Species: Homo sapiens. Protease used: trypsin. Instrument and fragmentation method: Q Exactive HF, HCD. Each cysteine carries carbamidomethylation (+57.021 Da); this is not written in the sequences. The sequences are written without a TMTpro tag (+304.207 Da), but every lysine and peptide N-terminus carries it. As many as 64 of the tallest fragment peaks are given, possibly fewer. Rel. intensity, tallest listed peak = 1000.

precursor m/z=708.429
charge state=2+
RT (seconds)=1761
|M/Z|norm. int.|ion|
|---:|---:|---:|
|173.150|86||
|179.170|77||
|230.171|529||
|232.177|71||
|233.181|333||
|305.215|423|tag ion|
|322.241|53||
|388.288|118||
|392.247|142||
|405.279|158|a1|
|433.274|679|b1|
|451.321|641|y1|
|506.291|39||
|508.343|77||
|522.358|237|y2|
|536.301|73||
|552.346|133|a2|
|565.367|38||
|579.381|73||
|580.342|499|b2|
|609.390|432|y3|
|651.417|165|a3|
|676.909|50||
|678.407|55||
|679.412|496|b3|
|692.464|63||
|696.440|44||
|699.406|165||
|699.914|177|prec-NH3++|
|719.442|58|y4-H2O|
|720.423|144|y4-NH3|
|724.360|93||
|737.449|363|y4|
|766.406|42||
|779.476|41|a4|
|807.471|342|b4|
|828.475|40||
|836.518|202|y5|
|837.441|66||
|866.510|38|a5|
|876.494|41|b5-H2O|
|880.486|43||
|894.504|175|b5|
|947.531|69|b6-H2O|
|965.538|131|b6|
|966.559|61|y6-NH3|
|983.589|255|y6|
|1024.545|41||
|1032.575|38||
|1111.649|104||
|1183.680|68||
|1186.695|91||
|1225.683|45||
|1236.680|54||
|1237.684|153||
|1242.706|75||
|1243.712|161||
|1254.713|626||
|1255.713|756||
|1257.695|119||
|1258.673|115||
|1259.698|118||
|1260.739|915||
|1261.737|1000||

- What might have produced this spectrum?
  QFVQSAK, secure, 99%

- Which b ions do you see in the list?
  b1, b2, b3, b4, b5 and b6.